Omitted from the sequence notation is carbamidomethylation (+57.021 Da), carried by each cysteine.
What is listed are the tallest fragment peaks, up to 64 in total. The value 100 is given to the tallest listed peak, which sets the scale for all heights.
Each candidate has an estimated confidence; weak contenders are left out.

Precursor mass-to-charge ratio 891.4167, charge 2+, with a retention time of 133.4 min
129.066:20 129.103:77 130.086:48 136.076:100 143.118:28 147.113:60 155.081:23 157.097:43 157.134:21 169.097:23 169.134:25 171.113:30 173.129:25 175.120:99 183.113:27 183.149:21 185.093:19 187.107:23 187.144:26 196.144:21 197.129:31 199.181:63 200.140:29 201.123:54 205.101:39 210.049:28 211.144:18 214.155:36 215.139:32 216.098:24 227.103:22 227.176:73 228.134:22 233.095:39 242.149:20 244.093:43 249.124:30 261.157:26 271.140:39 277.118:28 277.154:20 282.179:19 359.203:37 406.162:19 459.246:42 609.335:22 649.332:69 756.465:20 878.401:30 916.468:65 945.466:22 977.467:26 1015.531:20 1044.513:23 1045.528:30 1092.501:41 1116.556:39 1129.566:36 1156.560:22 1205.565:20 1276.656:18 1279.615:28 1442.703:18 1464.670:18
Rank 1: GDAFDFNVTLQDHFR
P(correct): 99%
Chemical formula: C80H112N22O25
Calculated monoisotopic mass: 1780.8169 Da
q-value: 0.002
From protein: NECAP PHear domain-containing protein (ncap-1, Q9N489)
Location: 110-124
Identified fragments: 175.120 y1, 216.098 a3, 244.093 b3, 459.246 y3, 916.468 y7, 1015.531 y8, 1129.566 y9, 1276.656 y10

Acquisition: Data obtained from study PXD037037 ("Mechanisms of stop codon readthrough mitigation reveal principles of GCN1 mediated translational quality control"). The study covers Caenorhabditis elegans and Homo sapiens. Proteolytic enzyme: trypsin. The fragmentation method was HCD, and the measurements were made on Q Exactive HF.